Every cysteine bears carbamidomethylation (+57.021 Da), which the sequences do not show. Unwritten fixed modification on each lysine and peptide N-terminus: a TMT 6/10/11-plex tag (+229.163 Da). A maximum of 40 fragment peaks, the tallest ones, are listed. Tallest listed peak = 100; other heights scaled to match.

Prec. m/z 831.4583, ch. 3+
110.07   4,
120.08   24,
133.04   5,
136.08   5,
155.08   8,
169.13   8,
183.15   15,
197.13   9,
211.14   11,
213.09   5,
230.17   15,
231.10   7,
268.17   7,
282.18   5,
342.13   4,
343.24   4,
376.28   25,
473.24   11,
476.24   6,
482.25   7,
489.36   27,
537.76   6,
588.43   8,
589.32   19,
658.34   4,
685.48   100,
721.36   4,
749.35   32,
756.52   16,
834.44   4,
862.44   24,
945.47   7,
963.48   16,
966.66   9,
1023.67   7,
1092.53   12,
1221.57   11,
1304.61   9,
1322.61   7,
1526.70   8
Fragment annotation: 376.28 y1, 489.36 y2, 588.43 y3, 685.48 y4, 343.24 y4²⁺, 756.52 y5, 966.66 y7, 1023.67 y8, 476.24 b2, 589.32 b3, 749.35 b4, 862.44 b5, 963.48 b6, 1092.53 b7, 1221.57 b8, 1322.61 b9, 1526.70 b11, 945.47 b6-H2O, 1304.61 b9-H2O, 721.36 a4, 834.44 a5, 155.08 int GP, 169.13 int PV-CO, 183.15 int PL-CO, 197.13 int PV, 211.14 int PL, 213.09 int TE-H2O, 231.10 int TE, 268.17 int GPL, 282.18 int PLA, 120.08 immonium F, 133.04 immonium C(cam), 230.17 tag ion
First choice: DMLCITEETFGPLAPVIK 0.99
PTMs: only the fixed ones; Monoisotopic mass: 2491.3472 Da; Precursor error: +2.4 ppm; Explained intensity: 92%

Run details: Sample from Mus musculus. Experimental condition: strain: C57BL/6N; sex: male and female mixed in TMT set. Digestion enzyme: trypsin. Spectra were acquired by HCD fragmentation; the instrument was Orbitrap Exploris 240.